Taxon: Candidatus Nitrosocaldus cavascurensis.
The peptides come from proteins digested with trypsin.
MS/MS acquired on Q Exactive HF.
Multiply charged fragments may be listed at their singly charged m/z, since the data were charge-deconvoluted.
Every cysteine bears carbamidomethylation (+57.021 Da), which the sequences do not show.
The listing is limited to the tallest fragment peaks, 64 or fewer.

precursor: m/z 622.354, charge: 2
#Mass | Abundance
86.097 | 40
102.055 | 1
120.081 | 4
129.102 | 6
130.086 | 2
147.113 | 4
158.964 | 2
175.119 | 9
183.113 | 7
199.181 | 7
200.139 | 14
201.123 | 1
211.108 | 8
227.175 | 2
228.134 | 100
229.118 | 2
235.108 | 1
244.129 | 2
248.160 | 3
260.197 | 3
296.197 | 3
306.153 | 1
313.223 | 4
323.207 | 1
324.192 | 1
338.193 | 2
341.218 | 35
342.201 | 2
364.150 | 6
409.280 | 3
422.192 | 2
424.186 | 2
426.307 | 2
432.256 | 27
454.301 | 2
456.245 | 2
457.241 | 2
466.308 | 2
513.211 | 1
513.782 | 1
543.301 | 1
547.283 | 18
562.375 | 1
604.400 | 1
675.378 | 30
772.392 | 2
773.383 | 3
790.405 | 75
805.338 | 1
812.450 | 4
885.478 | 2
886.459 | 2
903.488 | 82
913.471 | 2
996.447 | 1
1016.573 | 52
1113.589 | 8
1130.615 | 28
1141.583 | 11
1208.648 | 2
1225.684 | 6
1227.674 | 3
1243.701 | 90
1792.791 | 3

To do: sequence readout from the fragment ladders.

For precursor m/z 622.354 and charge 2+: neutral mass 1242.693 Da.

The y-ion series, read from the C-terminus, with a start of 19.018 (water plus a proton):
y1 175.119: +156.101 = R
y 432.256: +257.137 = possibly E + K, or R + T
y 547.283: +115.027 = D
y 675.378: +128.095 = K
y 790.405: +115.027 = D
y 903.488: +113.083 = L/I
y 1016.573: +113.085 = L/I
y 1130.615: +114.042 = N
Final y -> MH+: 113.09 = L/I

Starting from a proton (1.007), the b series reads from the N-terminus:
b2 228.134: +227.127 = possibly A + R, or L/I + N, or Q + V
b3 341.218: +113.084 = L/I
b4 454.301: +113.083 = L/I
b 812.450: +358.149 = an unassigned stretch

These singly charged ions give only part of the sequence: LNLLDKD(257.137 Da)R. Any L could be I.

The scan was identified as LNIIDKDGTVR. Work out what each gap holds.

GTV weighs 257.138, for the gap of 257.137.
Its calculated mass is 1242.693 Da, and the precursor gives 1242.693.

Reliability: very high, 99%
Annotated peaks:
175.12: y1
432.26: y4
547.28: y5
675.38: y6
338.19: y6++
790.41: y7
903.49: y8
1016.57: y9
1130.62: y10
228.13: b2
341.22: b3
454.30: b4
812.45: b7
772.39: y7-H2O
773.38: y7-NH3
885.48: y8-H2O
886.46: y8-NH3
1113.59: y10-NH3
211.11: b2-NH3
323.21: b3-H2O
324.19: b3-NH3
200.14: a2
313.22: a3
426.31: a4
1243.70: prec
183.11: internal TV-H2O
199.18: internal II-CO
201.12: internal TV
227.18: internal II
229.12: internal ID
244.13: internal DK
342.20: internal IID
456.25: internal NIID
86.10: immonium L/I